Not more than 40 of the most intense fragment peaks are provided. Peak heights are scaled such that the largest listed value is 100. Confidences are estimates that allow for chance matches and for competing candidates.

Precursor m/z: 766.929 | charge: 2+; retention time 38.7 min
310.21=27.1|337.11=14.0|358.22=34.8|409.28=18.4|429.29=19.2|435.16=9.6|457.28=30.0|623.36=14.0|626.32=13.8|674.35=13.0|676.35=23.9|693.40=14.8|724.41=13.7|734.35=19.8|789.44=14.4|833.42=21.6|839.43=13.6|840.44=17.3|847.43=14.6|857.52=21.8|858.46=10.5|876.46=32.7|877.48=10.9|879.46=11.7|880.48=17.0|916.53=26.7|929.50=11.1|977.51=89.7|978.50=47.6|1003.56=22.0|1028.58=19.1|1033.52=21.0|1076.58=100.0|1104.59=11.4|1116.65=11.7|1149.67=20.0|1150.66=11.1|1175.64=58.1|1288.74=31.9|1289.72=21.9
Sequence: FPLVVTSLEMLQR - 0.99
Calculated monoisotopic mass: 1531.8432 Da
Backbone bonds with an ion: 8 of 12
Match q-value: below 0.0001
From protein: RNA polymerase-associated protein RapA (MXAN_0737, Q1DEC0)
Precursor neutral mass: 1531.843 Da
Peaks accounted for:
310.21=27.1 (int(PLV))|337.11=14.0 (n/a)|358.22=34.8 (b3)|409.28=18.4 (int(PLVV))|429.29=19.2 (a4)|435.16=9.6 (n/a)|457.28=30.0 (b4)|623.36=14.0 (n/a)|626.32=13.8 (n/a)|674.35=13.0 (n/a)|676.35=23.9 (y5)|693.40=14.8 (y12++)|724.41=13.7 (n/a)|734.35=19.8 (n/a)|789.44=14.4 (y6)|833.42=21.6 (n/a)|839.43=13.6 (n/a)|840.44=17.3 (n/a)|847.43=14.6 (n/a)|857.52=21.8 (b8)|858.46=10.5 (y7-H2O)|876.46=32.7 (y7)|877.48=10.9 (n/a)|879.46=11.7 (n/a)|880.48=17.0 (n/a)|916.53=26.7 (n/a)|929.50=11.1 (n/a)|977.51=89.7 (y8)|978.50=47.6 (n/a)|1003.56=22.0 (n/a)|1028.58=19.1 (n/a)|1033.52=21.0 (n/a)|1076.58=100.0 (y9)|1104.59=11.4 (n/a)|1116.65=11.7 (n/a)|1149.67=20.0 (n/a)|1150.66=11.1 (n/a)|1175.64=58.1 (y10)|1288.74=31.9 (y11)|1289.72=21.9 (n/a)

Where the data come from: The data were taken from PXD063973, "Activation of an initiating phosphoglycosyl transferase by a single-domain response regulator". Sampled organism(s): Myxococcus xanthus DK 1622. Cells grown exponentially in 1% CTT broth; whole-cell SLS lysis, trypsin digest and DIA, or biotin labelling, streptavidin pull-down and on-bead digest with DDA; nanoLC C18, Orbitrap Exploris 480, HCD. Sample details: strain: DK1622 background; material: cells. Protein digestion was performed with trypsin. Instrument: Orbitrap Exploris 480; fragmentation: HCD.